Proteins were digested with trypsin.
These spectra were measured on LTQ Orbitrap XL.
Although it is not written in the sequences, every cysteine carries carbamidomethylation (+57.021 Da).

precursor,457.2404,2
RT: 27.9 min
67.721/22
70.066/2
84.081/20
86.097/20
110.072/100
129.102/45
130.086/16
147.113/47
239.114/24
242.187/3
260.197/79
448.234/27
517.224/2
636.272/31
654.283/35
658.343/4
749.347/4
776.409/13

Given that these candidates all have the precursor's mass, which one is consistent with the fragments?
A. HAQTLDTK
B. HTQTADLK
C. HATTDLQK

B fits best. Matched fragment ions of the b and y series: 2 for A, 5 for B and 2 for C.

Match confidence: secure, 98%
Assigned peaks:
* 84.081 = Imm-K-NH3
* 86.097 = Imm-L/I
* 110.072 = Imm-H
* 129.102 = y1-H2O
* 130.086 = y1-NH3
* 147.113 = y1
* 239.114 = b2
* 242.187 = y2-H2O
* 260.197 = y2
* 448.234 = precursor-H2O 2+
* 636.272 = b6-H2O
* 654.283 = b6
* 658.343 = y6-NH3
* 776.409 = y7